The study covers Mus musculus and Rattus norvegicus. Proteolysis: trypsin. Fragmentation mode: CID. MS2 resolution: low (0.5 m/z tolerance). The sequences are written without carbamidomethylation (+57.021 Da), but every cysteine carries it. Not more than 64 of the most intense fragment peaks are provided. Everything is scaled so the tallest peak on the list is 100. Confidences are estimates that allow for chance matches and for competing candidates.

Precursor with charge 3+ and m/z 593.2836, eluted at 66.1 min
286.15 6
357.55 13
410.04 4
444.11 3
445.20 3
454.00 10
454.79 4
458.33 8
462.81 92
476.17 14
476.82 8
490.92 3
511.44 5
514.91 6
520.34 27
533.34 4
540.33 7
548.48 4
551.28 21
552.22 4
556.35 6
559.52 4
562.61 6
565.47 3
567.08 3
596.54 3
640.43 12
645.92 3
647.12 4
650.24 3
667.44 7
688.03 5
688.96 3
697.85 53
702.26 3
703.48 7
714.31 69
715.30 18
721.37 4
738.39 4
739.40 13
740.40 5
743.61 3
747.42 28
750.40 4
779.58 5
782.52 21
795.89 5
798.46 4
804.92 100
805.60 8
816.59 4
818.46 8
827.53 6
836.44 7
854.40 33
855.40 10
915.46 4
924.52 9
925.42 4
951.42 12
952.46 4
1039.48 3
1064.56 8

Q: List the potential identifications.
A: ITTEFFDPLYM[Oxidation]EQK
ID confidence: high, 99%

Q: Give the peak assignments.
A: y5^2 357.55, y7^2 462.81, b8^2 476.17, y8^2 520.34, y4 551.28, y4 isotope 552.22, y10^2 667.44, y5 714.31, y5 isotope 715.30, b6-H2O 721.37, b6 739.40, b6 isotope 740.40, y12^2 782.52, y6 827.53, b7-H2O 836.44, b7 854.40, b7 isotope 855.40, y7 924.52, y7 isotope 925.42, b8 951.42, b8 isotope 952.46, y8 1039.48, b9 1064.56

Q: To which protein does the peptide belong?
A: Claudin-10 (Cldn10, Q9Z0S6, Mus musculus), residues 142 to 155.

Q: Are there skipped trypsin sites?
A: No site was missed.